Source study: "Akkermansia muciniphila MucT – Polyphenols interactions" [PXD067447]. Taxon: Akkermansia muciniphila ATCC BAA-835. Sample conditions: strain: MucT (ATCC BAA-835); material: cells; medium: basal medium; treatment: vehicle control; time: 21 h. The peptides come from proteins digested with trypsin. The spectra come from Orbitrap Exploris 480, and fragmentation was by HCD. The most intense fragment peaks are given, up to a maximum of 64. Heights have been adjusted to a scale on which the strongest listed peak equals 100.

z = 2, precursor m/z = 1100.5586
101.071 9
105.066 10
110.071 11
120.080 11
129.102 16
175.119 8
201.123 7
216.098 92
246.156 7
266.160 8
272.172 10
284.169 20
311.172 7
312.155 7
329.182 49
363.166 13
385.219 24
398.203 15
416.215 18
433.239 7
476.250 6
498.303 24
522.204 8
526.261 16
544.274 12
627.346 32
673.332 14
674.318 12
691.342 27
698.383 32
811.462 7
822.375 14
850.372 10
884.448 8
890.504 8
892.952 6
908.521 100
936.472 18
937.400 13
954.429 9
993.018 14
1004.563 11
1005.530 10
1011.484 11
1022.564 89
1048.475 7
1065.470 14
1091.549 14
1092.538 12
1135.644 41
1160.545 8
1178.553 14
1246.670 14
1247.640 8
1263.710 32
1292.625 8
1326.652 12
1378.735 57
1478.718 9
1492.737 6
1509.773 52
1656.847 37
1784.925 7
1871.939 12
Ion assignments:
284.169 y2
385.219 y3
498.303 y4
627.346 y5
698.383 y6
811.462 y7
908.521 y8
1022.564 y9
1135.644 y10
1263.710 y11
1378.735 y12
1509.773 y13
1656.847 y14
892.952 y15^2+
1871.939 y16
936.472 y16^2+
993.018 y17^2+
216.098 b2
329.182 b3
416.215 b4
544.274 b5
691.342 b6
822.375 b7
937.400 b8
1065.470 b9
1178.553 b10
129.102 y1-H2O
266.160 y2-H2O
890.504 y8-H2O
1004.563 y9-H2O
1005.530 y9-NH3
1246.670 y11-NH3
1492.737 y13-NH3
884.448 y15-NH3^2+
311.172 b3-H2O
312.155 b3-NH3
398.203 b4-H2O
526.261 b5-H2O
673.332 b6-H2O
674.318 b6-NH3
1160.545 b10-H2O
1091.549 p-H2O^2+
201.123 int. LS
363.166 int. SQF
476.250 int. LSQF
522.204 int. QFMD
101.071 imm Q
110.071 imm H
120.080 imm F
Best candidate: SQLSQFMDQINPLAELTHK, probability 0.99
Monoisotopic mass: 2199.0994 Da; Error: +1.5 ppm; Backbone bonds with an ion: 16 of 18; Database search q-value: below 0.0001; From protein: DNA-directed RNA polymerase subunit beta (rpoB, B2UQY2); Location: 443-461; Taxon: Akkermansia muciniphila; Neutral mass: 2199.103 Da